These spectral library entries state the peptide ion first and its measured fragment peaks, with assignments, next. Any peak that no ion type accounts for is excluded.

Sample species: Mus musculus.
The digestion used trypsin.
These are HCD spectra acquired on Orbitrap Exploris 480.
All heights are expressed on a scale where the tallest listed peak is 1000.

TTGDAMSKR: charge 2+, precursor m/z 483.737
129.112 <81> <imm. R>
175.105 <147> <a2>
175.122 <173> <y1>
203.103 <261> <b2>
382.688 <104> <y7++>
390.243 <93> <y3>
433.215 <192> <y8++>
521.285 <137> <y4>
592.322 <372> <y5>
707.351 <238> <y6>
764.370 <1000> <y7>
865.418 <128> <y8>
Reliability: 99%

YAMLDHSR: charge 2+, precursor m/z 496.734
110.072 <372> <imm. H>
136.076 <1000> <imm. Y>
175.119 <744> <y1>
207.114 <321> <a2>
235.108 <549> <b2>
399.209 <465> <y3>
514.239 <488> <y4>
627.319 <461> <y5>
758.362 <769> <y6>
829.397 <399> <y7>
Reliability: 99%